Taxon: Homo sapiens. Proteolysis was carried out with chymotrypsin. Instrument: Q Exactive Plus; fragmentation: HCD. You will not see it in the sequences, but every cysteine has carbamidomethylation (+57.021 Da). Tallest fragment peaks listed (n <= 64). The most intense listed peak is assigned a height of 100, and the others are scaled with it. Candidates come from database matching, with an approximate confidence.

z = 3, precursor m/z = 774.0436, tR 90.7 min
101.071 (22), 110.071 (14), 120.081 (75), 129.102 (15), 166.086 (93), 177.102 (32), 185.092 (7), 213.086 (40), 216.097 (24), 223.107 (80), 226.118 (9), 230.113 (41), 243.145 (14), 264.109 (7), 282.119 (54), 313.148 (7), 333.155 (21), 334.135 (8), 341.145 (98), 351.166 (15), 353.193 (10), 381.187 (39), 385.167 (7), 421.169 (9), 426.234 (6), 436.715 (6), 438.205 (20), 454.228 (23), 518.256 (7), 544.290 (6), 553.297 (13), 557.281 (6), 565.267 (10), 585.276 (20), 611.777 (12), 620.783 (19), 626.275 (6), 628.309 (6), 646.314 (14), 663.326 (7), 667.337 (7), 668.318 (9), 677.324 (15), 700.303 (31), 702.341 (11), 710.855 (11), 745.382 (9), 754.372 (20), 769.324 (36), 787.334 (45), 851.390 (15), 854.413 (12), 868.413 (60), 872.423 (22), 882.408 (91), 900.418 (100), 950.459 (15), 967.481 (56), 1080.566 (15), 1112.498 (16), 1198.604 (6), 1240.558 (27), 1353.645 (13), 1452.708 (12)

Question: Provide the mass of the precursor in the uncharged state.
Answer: A neutral mass of 2319.109 Da follows from (m/z − 1.00728) × 3.

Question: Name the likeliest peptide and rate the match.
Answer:
* SGHVGFDSLPDQLVNKSTSQGF: almost certain

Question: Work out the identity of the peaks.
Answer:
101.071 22 imm Q
110.071 14 imm H
120.081 75 imm F
129.102 15 none
166.086 93 y1
177.102 32 none
185.092 7 PD-CO internal
213.086 40 PD internal
216.097 24 SQ internal
223.107 80 y2
226.118 9 none
230.113 41 none
243.145 14 NK internal
264.109 7 b3-H2O
282.119 54 b3
313.148 7 none
333.155 21 y3-H2O
334.135 8 y3-NH3
341.145 98 PDQ internal
351.166 15 y3
353.193 10 a4
381.187 39 b4
385.167 7 b8-H2O++
421.169 9 y4-NH3
426.234 6 none
436.715 6 none
438.205 20 b5
454.228 23 LPDQ internal
518.256 7 none
544.290 6 none
553.297 13 PDQLV internal
557.281 6 a6
565.267 10 none
585.276 20 b6
611.777 12 b12-H2O++
620.783 19 b12++
626.275 6 y6
628.309 6 none
646.314 14 none
663.326 7 none
667.337 7 PDQLVN internal
668.318 9 b13-H2O++
677.324 15 b13++
700.303 31 b7
702.341 11 y13-NH3++
710.855 11 y13++
745.382 9 none
754.372 20 y7
769.324 36 b8-H2O
787.334 45 b8
851.390 15 y8-NH3
854.413 12 none
868.413 60 y8
872.423 22 a9
882.408 91 b9-H2O
900.418 100 b9
950.459 15 y9-NH3
967.481 56 y9
1080.566 15 y10
1112.498 16 b11
1198.604 6 none
1240.558 27 b12
1353.645 13 b13
1452.708 12 b14